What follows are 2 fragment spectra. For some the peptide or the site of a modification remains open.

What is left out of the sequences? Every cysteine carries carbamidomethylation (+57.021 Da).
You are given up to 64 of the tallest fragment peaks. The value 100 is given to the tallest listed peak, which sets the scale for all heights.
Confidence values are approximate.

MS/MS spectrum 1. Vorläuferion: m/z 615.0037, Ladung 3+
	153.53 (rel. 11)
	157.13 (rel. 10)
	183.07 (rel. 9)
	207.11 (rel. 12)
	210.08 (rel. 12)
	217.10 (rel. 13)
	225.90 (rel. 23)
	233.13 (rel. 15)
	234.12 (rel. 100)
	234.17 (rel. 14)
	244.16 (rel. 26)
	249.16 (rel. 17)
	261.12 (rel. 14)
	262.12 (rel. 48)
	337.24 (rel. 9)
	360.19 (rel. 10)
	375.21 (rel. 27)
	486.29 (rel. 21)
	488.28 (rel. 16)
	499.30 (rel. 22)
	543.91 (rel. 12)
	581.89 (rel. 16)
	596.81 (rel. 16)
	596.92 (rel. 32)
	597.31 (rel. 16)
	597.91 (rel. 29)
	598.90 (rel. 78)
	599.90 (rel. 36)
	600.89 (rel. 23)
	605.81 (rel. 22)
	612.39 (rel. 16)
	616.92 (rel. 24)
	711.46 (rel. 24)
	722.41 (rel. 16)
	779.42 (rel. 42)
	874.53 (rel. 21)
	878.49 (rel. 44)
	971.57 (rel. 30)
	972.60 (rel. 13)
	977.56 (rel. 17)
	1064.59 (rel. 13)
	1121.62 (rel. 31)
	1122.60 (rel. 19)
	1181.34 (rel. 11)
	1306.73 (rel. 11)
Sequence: NFIYAIGSVVGPHPFPK, probability 0.99
Modified residues: none; Monoisotopic mass: 1841.9828 Da
Annotated peaks: {"y2": 244.16, "y4": 488.28, "y6": 722.41, "y8": 878.49, "y9": 977.56, "b2": 262.12, "b3": 375.21, "b7": 779.42, "b10": 1064.59, "b11": 1121.62, "a2": 234.12}

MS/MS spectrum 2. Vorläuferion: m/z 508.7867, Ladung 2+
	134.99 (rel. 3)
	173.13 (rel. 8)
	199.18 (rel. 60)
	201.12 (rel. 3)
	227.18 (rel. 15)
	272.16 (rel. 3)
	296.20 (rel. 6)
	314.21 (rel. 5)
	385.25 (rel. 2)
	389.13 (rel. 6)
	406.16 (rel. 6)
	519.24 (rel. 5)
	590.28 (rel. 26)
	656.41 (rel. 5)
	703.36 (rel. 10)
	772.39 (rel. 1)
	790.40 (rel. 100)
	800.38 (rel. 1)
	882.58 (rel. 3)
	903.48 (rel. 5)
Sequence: LLSNAEEIK, probability 0.75
Annotated peaks: {"y6": 703.36, "y7": 790.40, "y8": 903.48, "b2": 227.18, "b3": 314.21, "y7-H2O": 772.39, "b3-H2O": 296.20, "a2": 199.18, "internal LS-CO": 173.13, "internal LS": 201.12}

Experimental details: Digestion was done with trypsin. Spectra from Q Exactive HF, fragmentation method HCD.